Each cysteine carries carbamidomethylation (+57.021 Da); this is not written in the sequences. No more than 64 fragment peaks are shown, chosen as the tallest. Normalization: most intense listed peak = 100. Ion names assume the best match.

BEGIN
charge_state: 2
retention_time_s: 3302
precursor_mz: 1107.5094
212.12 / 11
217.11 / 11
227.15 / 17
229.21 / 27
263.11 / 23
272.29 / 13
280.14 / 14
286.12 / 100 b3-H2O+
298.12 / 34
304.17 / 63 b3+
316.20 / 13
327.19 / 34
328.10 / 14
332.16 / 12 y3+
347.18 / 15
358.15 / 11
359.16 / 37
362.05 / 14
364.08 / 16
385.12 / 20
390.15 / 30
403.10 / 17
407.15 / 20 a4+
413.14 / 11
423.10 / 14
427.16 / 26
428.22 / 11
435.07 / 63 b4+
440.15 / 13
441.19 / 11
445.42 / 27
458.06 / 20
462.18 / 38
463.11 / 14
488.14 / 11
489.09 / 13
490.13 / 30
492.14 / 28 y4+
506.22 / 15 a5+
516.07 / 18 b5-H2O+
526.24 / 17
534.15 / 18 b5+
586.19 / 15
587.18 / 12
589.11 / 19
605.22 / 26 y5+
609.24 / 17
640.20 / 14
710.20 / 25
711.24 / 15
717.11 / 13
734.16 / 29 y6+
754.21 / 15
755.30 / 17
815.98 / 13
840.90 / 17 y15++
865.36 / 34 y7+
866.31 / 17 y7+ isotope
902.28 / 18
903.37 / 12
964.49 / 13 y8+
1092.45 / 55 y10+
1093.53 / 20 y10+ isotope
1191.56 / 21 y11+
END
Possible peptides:
* ATMMVPNDYVGAVMELCQGK (0.99)
Elemental formula: C93H152N24O30S4; Precursor error: +2.4 ppm; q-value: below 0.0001; Source protein: Elongation factor 4 (lepA, P37949); Residues: 416-435; Species: Bacillus subtilis; Observed mass: 2213.004 Da

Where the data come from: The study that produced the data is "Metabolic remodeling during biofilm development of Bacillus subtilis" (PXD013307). Sample: Bacillus subtilis subsp. subtilis NCIB 3610 = ATCC 6051 = DSM 10. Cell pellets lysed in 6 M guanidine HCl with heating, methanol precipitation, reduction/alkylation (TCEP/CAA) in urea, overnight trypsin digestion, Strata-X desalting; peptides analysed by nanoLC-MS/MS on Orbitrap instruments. Recorded for this sample: strain: NCIB 3610; material: pellicle biofilm cells; time: 28 h. Proteins were subjected to digestion with trypsin. The spectra were recorded with HCD fragmentation. The fragment scans are low resolution (about ±0.5 m/z).